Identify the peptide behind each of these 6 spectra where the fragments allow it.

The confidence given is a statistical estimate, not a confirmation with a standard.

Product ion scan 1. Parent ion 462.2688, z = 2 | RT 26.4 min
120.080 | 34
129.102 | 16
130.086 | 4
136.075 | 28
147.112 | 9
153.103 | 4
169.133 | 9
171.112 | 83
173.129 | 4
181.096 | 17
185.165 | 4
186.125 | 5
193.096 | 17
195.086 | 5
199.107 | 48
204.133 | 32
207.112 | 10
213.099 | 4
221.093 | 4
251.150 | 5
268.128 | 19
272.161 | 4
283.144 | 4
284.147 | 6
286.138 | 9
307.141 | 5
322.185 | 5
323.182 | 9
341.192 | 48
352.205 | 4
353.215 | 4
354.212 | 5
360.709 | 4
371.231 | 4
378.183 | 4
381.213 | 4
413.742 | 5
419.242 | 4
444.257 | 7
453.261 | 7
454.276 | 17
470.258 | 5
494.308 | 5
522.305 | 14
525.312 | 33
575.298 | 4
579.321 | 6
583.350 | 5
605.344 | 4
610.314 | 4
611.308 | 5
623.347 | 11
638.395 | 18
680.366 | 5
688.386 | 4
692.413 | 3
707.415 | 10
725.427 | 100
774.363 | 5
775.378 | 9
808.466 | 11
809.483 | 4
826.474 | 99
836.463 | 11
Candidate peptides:
1. PTSIALHGK, probability 99%
Explained intensity: 71%; Bonds covered: 8 of 8; Observed mass: 922.523 Da
Assignments: 129.102 y1-H2O | 130.086 y1-NH3 | 147.112 y1 | 171.112 a2 | 181.096 b2-H2O | 186.125 y2-H2O | 195.086 internal HG | 199.107 b2 | 204.133 y2 | 251.150 internal LH | 268.128 b3-H2O | 272.161 internal SIA | 286.138 b3 | 322.185 internal ALH | 323.182 y3-H2O | 341.192 y3 | 354.212 y7-H2O++ | 381.213 b4-H2O | 413.742 y8++ | 453.261 parent-H2O++ | 454.276 y4 | 470.258 b5 | 525.312 y5 | 638.395 y6 | 707.415 y7-H2O | 725.427 y7 | 808.466 y8-H2O | 826.474 y8

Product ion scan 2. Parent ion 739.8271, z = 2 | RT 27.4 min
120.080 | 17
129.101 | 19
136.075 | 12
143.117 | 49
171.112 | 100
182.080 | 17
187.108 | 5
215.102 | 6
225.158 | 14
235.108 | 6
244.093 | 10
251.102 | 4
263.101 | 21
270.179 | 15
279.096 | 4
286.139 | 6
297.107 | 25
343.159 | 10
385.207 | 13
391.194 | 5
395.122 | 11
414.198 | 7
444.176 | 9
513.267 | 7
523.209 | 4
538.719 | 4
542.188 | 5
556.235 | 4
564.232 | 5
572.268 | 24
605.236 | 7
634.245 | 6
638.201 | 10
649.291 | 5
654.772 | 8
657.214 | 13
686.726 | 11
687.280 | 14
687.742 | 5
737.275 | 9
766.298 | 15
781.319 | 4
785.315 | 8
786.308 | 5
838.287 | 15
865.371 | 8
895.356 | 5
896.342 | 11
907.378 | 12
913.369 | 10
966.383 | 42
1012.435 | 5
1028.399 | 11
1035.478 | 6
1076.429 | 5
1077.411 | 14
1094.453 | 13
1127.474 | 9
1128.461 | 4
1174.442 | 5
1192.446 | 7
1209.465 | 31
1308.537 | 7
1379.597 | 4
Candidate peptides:
1. VAVDQKC[Trioxidation]DKFDY, probability 90%
Explained intensity: 72%; Bonds covered: 10 of 11; Protein: Vitellogenin-6 (vit-6, P18948); Observed mass: 1477.640 Da
Assignments: 120.080 imm. F | 136.075 imm. Y | 143.117 a2 | 171.112 b2 | 182.080 y1 | 187.108 internal VD-CO | 215.102 internal VD | 235.108 internal FD-CO | 244.093 internal DQ | 263.101 internal FD | 270.179 b3 | 279.096 y2-H2O | 286.139 internal AVD | 297.107 y2 | 343.159 internal VDQ | 385.207 b4 | 391.194 internal DKF | 395.122 internal KC[Trioxidation]D | 414.198 internal AVDQ | 444.176 y3 | 513.267 b5 | 538.719 y8-H2O++ | 542.188 internal C[Trioxidation]DKF | 572.268 y4 | 605.236 y9++ | 649.291 b11++ | 654.772 y10++ | 838.287 y6 | 907.378 b8 | 966.383 y7 | 1035.478 b9 | 1076.429 y8-H2O | 1077.411 y8-NH3 | 1094.453 y8 | 1192.446 y9-NH3 | 1209.465 y9 | 1308.537 y10 | 1379.597 y11

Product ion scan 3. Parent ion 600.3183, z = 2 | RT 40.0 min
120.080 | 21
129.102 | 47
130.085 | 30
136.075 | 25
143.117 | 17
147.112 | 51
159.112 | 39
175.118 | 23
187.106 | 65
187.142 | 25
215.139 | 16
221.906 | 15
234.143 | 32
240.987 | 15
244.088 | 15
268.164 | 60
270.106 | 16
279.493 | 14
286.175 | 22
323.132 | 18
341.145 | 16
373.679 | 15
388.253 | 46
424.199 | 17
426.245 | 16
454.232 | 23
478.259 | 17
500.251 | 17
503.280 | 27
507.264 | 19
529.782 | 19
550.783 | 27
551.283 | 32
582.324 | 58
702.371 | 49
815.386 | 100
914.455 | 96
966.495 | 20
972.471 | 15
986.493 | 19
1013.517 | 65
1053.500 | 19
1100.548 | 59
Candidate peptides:
1. VSVVSEVPFSK with a sodium ion in place of a proton (+21.982 Da) (unlocalised), probability 90%
Protein: Large ribosomal subunit protein eL22 (rpl-22, P52819); Observed mass: 1198.622 Da
Assignments: 120.080 imm. F | 129.102 y1-H2O | 130.085 y1-NH3 | 147.112 y1 | 159.112 a2 | 187.106 b2 | 234.143 y2 | 268.164 b3-H2O | 286.175 b3 | 478.259 y4 | 507.264 y9++ | 550.783 y10++ | 551.283 y10++ isotope | 815.386 y7 | 914.455 y8 | 966.495 b9 | 1013.517 y9 | 1053.500 b10 | 1100.548 y10

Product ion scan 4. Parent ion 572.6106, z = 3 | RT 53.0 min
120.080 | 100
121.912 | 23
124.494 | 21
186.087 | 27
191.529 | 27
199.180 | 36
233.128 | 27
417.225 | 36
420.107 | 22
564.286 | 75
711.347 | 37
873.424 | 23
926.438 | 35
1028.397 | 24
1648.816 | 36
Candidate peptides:
1. ANPYETIGSAFFQNR picked at isotope +1, probability 90%
Explained intensity: 56%; Bonds covered: 5 of 14; Protein: Cap-specific mRNA (nucleoside-2'-O-)-methyltransferase 1 (cmtr-1, Q9NAA5); Observed mass: 1714.810 Da (M+1 peak)
Assignments: 120.080 imm. F | 186.087 b2 | 417.225 y3 | 564.286 y4 | 711.347 y5 | 926.438 y8

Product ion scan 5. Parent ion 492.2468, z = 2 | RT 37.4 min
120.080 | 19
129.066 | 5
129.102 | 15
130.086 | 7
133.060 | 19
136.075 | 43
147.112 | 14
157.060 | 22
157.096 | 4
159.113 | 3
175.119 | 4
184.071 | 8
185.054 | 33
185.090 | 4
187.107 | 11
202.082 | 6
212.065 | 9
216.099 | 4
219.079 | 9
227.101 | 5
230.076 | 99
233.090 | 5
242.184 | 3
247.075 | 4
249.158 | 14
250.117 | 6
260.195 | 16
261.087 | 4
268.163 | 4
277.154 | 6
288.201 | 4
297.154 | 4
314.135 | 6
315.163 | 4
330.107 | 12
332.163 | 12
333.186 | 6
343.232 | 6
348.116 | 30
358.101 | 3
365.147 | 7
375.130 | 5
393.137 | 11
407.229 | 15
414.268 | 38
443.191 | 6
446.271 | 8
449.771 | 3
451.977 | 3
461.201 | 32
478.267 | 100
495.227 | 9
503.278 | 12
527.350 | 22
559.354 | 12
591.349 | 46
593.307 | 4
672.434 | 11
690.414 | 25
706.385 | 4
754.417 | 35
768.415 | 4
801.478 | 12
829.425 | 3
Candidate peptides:
1. N[Deamidated]NYLAM[Oxidation]LK, probability 65%
2. NN[Deamidated]YLAM[Oxidation]LK, probability 35%
Protein: Protein disulfide-isomerase A6 homolog (pdi-6, Q11067); Observed mass: 982.479 Da
Assignments (best match): 129.102 y1-H2O | 130.086 y1-NH3 | 136.075 imm. Y | 147.112 y1 | 202.082 a2 | 212.065 b2-H2O | 219.079 internal AM[Oxidation] | 230.076 b2 | 242.184 y2-H2O | 249.158 internal YL-CO | 260.195 y2 | 277.154 internal YL | 332.163 internal LAM[Oxidation] | 343.232 y3-CH4SO | 365.147 a3 | 375.130 b3-H2O | 393.137 b3 | 407.229 y3 | 414.268 y4-CH4SO | 478.267 y4 | 495.227 internal YLAM[Oxidation] | 527.350 y5-CH4SO | 591.349 y5 | 690.414 y6-CH4SO | 754.417 y6

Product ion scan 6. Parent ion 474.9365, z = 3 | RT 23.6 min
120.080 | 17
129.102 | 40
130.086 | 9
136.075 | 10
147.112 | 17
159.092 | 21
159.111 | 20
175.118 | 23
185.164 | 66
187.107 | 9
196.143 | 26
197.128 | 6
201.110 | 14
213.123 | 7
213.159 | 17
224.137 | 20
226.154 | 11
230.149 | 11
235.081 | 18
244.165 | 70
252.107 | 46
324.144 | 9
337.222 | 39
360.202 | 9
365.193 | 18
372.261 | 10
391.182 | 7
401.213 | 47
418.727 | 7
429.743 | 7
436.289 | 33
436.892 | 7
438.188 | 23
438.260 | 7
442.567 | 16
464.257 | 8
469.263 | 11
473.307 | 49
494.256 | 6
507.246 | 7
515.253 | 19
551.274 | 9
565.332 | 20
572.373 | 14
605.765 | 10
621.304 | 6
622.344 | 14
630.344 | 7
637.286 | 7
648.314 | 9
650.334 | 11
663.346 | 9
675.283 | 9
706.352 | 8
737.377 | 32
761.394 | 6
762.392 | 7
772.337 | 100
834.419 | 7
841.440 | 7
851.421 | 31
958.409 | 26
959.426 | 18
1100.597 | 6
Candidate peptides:
1. QILVE[Dehydrated]GDNVTKPK, probability 20%
2. QILVEGD[Dehydrated]NVTKPK, probability 10%
3. none of these, probability 70%
Observed mass: 1421.788 Da
Assignments (best match): 129.102 y1-H2O | 130.086 y1-NH3 | 147.112 y1 | 224.137 b2-H2O | 226.154 y2-H2O | 244.165 y2 | 337.222 b3-H2O | 372.261 y3 | 436.289 b4-H2O | 469.263 parent-NH3+++ | 473.307 y4 | 565.332 b5 | 572.373 y5 | 622.344 b6 | 737.377 b7 | 841.440 y8-NH3 | 851.421 b8

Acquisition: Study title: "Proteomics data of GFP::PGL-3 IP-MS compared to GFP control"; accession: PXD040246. The sample was obtained from Caenorhabditis elegans. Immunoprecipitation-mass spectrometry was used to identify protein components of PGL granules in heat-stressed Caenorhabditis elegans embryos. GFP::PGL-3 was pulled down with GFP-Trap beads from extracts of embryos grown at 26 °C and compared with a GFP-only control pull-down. The proteins had been digested by trypsin. Instrument and fragmentation method: Orbitrap Exploris 480, HCD.